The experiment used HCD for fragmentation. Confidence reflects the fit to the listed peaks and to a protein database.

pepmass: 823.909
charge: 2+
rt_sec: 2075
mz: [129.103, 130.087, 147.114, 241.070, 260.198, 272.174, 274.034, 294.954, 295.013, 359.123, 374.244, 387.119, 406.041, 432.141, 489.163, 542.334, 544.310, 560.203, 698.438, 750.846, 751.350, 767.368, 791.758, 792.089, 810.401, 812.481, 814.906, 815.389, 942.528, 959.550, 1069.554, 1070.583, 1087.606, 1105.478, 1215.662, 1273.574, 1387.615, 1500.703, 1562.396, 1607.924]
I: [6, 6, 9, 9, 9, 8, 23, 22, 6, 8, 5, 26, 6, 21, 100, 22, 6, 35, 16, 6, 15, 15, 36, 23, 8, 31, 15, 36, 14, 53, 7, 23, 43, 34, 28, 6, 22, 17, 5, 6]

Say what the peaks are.
147.114  y1 +K
260.198  y2 +L
374.244  y3 +N
542.334  y5 +PA
698.438  y6 +R
812.481  y7 +N
959.550  y8 +F
1087.606  y9 +Q
544.310  y9^2+
1215.662  y11 +GA
560.203  b5
1105.478  b9
1273.574  b11 +PA
1387.615  b12 +N
1500.703  b13 +L
750.846  b13^2+
129.103  y1-H2O
130.087  y1-NH3
942.528  y8-NH3
1070.583  y9-NH3
814.906  p-H2O^2+
815.389  p-NH3^2+

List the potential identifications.
#1 [Carbamyl]-N[Deamidated]IC[Carbamidomethyl]GAQFNRPANLK [strong]

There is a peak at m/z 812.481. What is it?
m/z 812.481, ion y7, the last 7 residues (NRPANLK), charge 1+.

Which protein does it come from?
B-cell lymphoma 6 protein (BCL6, P41182), residues 577 to 590.